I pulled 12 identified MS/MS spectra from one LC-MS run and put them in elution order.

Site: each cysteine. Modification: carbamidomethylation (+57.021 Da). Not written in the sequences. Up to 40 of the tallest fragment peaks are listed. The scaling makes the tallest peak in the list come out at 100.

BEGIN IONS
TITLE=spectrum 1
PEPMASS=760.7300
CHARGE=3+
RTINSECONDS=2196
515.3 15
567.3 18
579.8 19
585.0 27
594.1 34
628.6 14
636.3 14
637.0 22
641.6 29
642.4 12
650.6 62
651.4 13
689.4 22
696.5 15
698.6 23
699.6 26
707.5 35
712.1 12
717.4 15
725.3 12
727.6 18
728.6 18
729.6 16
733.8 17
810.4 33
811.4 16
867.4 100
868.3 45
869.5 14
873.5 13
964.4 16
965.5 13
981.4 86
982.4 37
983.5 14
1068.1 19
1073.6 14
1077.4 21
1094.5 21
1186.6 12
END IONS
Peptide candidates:
  KATITKDDTVLLNGGGESSM(ox)VK (good, 90%)
Calculated monoisotopic mass: 2279.1679 Da; Measured neutral mass: 2279.168 Da; Residues whose order the peaks leave open: K1-T5, K6-D8, T9-V10, S18-K22
Fragment ions: 515.3 b5, 567.3 y5, 585.0 b11-H2O++, 594.1 b11++, 641.6 b12-H2O++, 650.6 b12++, 696.5 y6, 698.6 b13-H2O++, 707.5 b13++, 810.4 y8, 811.4 y8 13C, 867.4 y9, 868.3 y9 13C, 873.5 b8, 964.4 y10-NH3, 965.5 y10-NH3 13C, 981.4 y10, 982.4 y10 13C, 1073.6 b10, 1094.5 y11, 1186.6 b11

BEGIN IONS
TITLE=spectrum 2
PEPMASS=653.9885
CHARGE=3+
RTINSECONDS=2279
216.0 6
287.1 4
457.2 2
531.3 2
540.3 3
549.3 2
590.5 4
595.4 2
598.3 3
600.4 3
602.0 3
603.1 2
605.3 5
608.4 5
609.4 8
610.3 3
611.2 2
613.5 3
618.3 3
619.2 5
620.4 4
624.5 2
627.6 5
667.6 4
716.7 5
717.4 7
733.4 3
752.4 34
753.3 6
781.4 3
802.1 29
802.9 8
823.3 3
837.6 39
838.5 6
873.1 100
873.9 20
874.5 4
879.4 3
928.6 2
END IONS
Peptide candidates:
  SQAAVAVDAEQEEIEKDK (good, 90%)
Calculated monoisotopic mass: 1958.9433 Da; Taxon: Trypanosoma cruzi; Measured neutral mass: 1958.944 Da; Residues whose order the peaks leave open: S1-Q2, D8-E12, E13-K18
Fragment ions: 216.0 b2, 287.1 b3, 457.2 b5, 600.4 b12++, 609.4 b7-H2O, 667.6 y11++, 716.7 y12++, 752.4 y13++, 802.1 y14++, 837.6 y15++, 873.1 y16++

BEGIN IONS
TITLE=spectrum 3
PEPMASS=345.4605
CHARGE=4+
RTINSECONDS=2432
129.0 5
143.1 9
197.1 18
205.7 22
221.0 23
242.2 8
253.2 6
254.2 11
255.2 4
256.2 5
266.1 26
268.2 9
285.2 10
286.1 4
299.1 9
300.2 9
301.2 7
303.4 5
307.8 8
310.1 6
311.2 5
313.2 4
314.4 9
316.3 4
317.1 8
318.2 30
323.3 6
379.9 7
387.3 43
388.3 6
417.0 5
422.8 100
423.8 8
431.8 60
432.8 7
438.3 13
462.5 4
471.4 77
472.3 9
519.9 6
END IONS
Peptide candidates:
  LKVPPALHQFTK (firm, 99%)
Calculated monoisotopic mass: 1377.8133 Da; Taxon: Trypanosoma cruzi; Measured neutral mass: 1377.813 Da; Residues whose order the peaks leave open: L1-K2, L7-K12
Fragment ions: 242.2 b2, 268.2 b5++, 313.2 a3, 387.3 y6++, 422.8 y7++ or y11+++, 438.3 b4, 471.4 y8++, 519.9 y9++

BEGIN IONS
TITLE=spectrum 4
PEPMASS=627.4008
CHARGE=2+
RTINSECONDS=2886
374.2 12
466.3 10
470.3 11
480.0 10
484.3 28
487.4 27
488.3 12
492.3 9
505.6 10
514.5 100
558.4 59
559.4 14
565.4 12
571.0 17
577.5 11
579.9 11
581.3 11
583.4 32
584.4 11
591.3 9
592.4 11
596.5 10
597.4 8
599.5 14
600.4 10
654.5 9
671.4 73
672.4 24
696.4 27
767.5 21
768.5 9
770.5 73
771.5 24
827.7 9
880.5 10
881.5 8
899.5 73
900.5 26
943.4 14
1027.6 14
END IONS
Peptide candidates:
  LLKEVLALQAR (firm, 99%)
Calculated monoisotopic mass: 1252.7867 Da; Taxon: Trypanosoma cruzi; Measured neutral mass: 1252.787 Da; Residues whose order the peaks leave open: Q9-R11
Fragment ions: 374.2 y3, 466.3 b4-H2O, 470.3 y4-NH3, 484.3 b4, 487.4 y4, 514.5 y9++, 558.4 y5, 559.4 y5 13C, 565.4 b5-H2O, 571.0 y10++, 583.4 b5, 584.4 b5 13C, 671.4 y6, 672.4 y6 13C, 696.4 b6, 767.5 b7, 768.5 b7 13C, 770.5 y7, 771.5 y7 13C, 880.5 b8, 899.5 y8, 900.5 y8 13C, 1027.6 y9

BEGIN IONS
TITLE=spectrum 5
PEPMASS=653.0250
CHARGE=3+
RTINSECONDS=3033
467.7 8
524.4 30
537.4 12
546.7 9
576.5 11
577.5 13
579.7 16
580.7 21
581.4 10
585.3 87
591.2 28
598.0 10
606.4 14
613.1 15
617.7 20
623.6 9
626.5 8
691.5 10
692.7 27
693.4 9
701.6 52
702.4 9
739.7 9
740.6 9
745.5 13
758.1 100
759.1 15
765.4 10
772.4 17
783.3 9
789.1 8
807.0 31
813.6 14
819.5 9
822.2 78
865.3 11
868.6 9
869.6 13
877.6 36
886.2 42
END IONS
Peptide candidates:
  ADQQLQLILDKNSELTK (firm, 99%)
Calculated monoisotopic mass: 1956.0528 Da; Measured neutral mass: 1956.053 Da; Residues whose order the peaks leave open: A1-D2, Q6-I8, S13-K17
Fragment ions: 467.7 y8++, 524.4 y9++, 577.5 y5, 691.5 y6, 701.6 y12++, 758.1 y13++, 819.5 y7, 822.2 y14++, 886.2 y15++

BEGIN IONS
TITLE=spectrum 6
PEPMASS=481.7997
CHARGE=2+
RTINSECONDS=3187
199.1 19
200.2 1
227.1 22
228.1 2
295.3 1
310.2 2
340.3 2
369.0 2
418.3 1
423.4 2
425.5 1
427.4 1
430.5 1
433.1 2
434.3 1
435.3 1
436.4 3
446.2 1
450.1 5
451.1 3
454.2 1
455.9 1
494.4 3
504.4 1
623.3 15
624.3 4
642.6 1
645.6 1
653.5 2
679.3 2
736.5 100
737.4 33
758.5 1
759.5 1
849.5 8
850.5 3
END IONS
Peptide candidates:
  ILLEAIYK (good, 85%)
  IILEAIYK (speculative, 15%)
Mass alone cannot separate the I and L versions.
Calculated monoisotopic mass: 961.5848 Da; Measured neutral mass: 961.585 Da; Residues whose order the peaks leave open: Y7-K8
Fragment ions, taking the likeliest candidate: 199.1 a2, 227.1 b2, 310.2 y2, 369.0 y6++, 423.4 y3, 494.4 y4, 623.3 y5, 624.3 y5 13C, 653.5 b6, 736.5 y6, 737.4 y6 13C, 849.5 y7, 850.5 y7 13C

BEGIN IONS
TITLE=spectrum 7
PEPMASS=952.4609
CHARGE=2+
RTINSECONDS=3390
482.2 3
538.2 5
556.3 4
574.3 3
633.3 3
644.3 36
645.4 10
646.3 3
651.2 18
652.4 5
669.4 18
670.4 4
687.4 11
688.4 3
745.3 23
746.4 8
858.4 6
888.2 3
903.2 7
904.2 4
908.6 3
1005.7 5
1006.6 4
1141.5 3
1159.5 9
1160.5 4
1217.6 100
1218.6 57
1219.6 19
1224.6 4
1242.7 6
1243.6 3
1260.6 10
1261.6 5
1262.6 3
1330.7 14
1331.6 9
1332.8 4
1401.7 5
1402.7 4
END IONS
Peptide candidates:
  GSTEGAALPDFLTPSGNNR (good, 90%)
Calculated monoisotopic mass: 1902.9072 Da; Taxon: Trypanosoma cruzi; Measured neutral mass: 1902.907 Da; Residues whose order the peaks leave open: G1-A6, P9-F11, P14-R19
Fragment ions: 556.3 b7-H2O, 574.3 b7, 644.3 y6, 645.4 y6 13C, 669.4 b8-H2O, 670.4 b8-H2O 13C, 687.4 b8, 688.4 b8 13C, 745.3 y7, 746.4 y7 13C, 858.4 y8, 1141.5 b12-H2O, 1159.5 b12, 1160.5 b12 13C, 1217.6 y11, 1218.6 y11 13C, 1242.7 b13-H2O, 1260.6 b13, 1261.6 b13 13C, 1330.7 y12, 1331.6 y12 13C, 1401.7 y13, 1402.7 y13 13C

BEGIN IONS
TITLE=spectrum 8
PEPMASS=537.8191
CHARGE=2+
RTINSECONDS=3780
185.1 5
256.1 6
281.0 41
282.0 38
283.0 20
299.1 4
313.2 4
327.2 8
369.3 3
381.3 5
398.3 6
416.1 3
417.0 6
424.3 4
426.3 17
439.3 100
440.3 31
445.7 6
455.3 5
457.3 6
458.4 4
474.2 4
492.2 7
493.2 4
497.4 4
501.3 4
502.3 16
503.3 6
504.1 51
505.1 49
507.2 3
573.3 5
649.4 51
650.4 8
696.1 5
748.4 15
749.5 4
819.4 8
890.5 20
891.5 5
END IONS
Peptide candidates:
  ALAAVFDVLR (firm, 99%)
Calculated monoisotopic mass: 1073.6233 Da; Taxon: Trypanosoma cruzi; Measured neutral mass: 1073.624 Da; Residues whose order the peaks leave open: A1-L2, D7-R10
Fragment ions: 185.1 b2, 256.1 b3, 299.1 a4, 327.2 b4, 369.3 y3-H2O, 398.3 a5, 426.3 b5, 502.3 y4, 503.3 y4 13C, 573.3 b6, 649.4 y5, 650.4 y5 13C, 748.4 y6, 749.5 y6 13C, 819.4 y7, 890.5 y8, 891.5 y8 13C

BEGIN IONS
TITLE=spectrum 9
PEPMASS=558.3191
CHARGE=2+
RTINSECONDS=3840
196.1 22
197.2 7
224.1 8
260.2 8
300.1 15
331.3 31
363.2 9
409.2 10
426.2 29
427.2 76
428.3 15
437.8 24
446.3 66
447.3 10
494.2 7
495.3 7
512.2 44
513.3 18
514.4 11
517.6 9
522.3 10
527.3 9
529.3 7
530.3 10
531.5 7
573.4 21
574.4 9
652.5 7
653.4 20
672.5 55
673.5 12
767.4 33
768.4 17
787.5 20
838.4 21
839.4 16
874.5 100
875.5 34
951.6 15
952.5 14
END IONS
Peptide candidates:
  QISDLLDALK (firm, 99%)
Calculated monoisotopic mass: 1114.6234 Da; Taxon: Trypanosoma cruzi; Measured neutral mass: 1114.624 Da; Residues whose order the peaks leave open: L9-K10
Fragment ions: 224.1 b2-H2O, 260.2 y2, 331.3 y3, 426.2 b4-H2O, 427.2 b4-NH3, 437.8 y8++, 446.3 y4, 447.3 y4 13C, 494.2 y9++, 529.3 a5, 652.5 b6-H2O, 653.4 b6-NH3, 672.5 y6, 673.5 y6 13C, 767.4 b7-H2O, 768.4 b7-H2O 13C, 787.5 y7, 838.4 b8-H2O, 874.5 y8, 875.5 y8 13C, 951.6 b9-H2O

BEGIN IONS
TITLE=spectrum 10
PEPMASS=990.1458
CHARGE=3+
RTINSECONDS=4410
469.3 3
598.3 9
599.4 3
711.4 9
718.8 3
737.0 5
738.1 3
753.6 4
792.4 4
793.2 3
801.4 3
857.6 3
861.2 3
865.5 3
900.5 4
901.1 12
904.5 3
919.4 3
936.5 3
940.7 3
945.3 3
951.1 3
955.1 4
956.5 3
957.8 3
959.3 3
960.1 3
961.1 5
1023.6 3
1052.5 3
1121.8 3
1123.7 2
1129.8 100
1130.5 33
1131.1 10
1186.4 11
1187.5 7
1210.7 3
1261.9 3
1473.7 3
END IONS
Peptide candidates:
  (pyro)-QIEDELPDVFAQQPQEVDDFIRPEK (good, 90%)
Calculated monoisotopic mass: 2967.4138 Da; Taxon: Trypanosoma cruzi; Measured neutral mass: 2967.416 Da; Residues whose order the peaks leave open: Q1-D4, P7-D8, V9-F10, A11-Q13, P14-D18, D19-K25
Fragment ions: 469.3 b4, 598.3 b5, 599.4 b5 13C, 711.4 b6, 737.0 y12++, 900.5 y15++, 904.5 y7, 1023.6 y17++, 1129.8 y19++, 1186.4 y20++

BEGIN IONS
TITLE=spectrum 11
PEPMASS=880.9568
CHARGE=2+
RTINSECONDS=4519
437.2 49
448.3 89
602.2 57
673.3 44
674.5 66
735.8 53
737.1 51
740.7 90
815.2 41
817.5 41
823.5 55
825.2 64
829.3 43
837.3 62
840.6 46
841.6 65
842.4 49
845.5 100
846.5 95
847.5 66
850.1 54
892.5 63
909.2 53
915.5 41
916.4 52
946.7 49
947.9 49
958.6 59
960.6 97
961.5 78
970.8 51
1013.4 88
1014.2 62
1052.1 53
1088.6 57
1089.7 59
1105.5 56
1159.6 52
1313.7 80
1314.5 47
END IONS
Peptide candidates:
  (pyro)-QLTEFAQNGDLLSLTK (good, 90%)
Calculated monoisotopic mass: 1759.8992 Da; Taxon: Trypanosoma cruzi; Measured neutral mass: 1759.899 Da; Residues whose order the peaks leave open: Q1-F5, G9-D10, S13-K16
Fragment ions: 437.2 b4-H2O, 448.3 y4, 602.2 b5, 673.3 b6, 674.5 y6, 846.5 y8, 847.5 y8 13C, 915.5 b8, 960.6 y9, 1088.6 y10, 1159.6 y11, 1313.7 b12, 1314.5 b12 13C

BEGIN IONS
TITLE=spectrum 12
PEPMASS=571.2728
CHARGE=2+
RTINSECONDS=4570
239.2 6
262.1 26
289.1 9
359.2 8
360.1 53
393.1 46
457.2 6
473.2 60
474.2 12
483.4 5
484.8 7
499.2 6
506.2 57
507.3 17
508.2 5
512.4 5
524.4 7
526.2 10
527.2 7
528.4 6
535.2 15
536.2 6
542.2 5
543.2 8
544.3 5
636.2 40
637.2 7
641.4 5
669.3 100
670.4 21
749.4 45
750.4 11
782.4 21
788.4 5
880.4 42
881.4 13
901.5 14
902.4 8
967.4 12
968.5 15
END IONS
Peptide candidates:
  (ac)-MDALYLMSR (firm, 99%)
Calculated monoisotopic mass: 1140.5308 Da; Taxon: Trypanosoma cruzi; Measured neutral mass: 1140.531 Da; Residues whose order the peaks leave open: none
Fragment ions: 262.1 y2, 289.1 b2, 360.1 b3, 393.1 y3, 473.2 b4, 474.2 b4 13C, 484.8 y8++, 506.2 y4, 507.3 y4 13C, 636.2 b5, 637.2 b5 13C, 669.3 y5, 670.4 y5 13C, 749.4 b6, 750.4 b6 13C, 782.4 y6, 880.4 b7, 881.4 b7 13C, 967.4 b8, 968.5 y8

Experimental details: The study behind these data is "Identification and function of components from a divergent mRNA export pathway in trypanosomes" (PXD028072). Sample from Trypanosoma cruzi Dm28c. Sample conditions: strain: Dm28c; genotype: wild type. The peptides result from digestion with trypsin. The data come from LTQ Orbitrap XL ETD. Fragment tolerance: 0.5 m/z.